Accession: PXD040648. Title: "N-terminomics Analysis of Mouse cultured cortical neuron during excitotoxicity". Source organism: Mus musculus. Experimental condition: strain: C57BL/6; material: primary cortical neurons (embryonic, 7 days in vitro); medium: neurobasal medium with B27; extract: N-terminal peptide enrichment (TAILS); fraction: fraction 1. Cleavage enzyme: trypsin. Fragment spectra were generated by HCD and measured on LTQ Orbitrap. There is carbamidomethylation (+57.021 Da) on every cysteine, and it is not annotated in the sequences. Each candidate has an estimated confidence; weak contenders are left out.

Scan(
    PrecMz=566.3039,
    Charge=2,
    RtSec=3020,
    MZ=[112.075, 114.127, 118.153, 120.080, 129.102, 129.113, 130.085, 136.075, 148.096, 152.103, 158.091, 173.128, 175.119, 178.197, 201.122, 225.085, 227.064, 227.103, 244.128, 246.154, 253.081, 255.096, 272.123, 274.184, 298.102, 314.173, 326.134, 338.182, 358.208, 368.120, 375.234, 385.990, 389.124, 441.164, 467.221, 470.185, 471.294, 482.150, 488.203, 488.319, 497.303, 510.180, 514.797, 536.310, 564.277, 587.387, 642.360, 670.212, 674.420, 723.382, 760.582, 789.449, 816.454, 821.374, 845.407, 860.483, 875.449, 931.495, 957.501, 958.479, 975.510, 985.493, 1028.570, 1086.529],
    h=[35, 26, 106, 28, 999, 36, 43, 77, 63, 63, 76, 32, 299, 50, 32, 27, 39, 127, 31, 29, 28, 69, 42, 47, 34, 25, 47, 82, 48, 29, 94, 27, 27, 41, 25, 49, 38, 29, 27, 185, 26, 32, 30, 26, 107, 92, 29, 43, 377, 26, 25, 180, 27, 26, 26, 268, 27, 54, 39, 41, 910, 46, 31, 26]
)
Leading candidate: (+28.03)-QDADSVITVR
Confidence: 0.90
Modifications: dimethylation on the N-terminus
Precursor mass error: +0.1 ppm
Matched intensity: 70%
Organism: Mus musculus
Neutral mass: 1130.593 Da
Fragment annotation:
a1	129.102
Imm-R	129.113
y1-NH3	158.091
int. TV-CO	173.128
y1	175.119
int. TV	201.122
a2	244.128
b2-NH3	255.096
b2	272.123
y2	274.184
b3-NH3	326.134
y3-NH3	358.208
y3	375.234
b4-NH3	441.164
y4-NH3	471.294
y4	488.319
y5	587.387
y6	674.420
y7	789.449
y8	860.483
y9-NH3	958.479
y9	975.510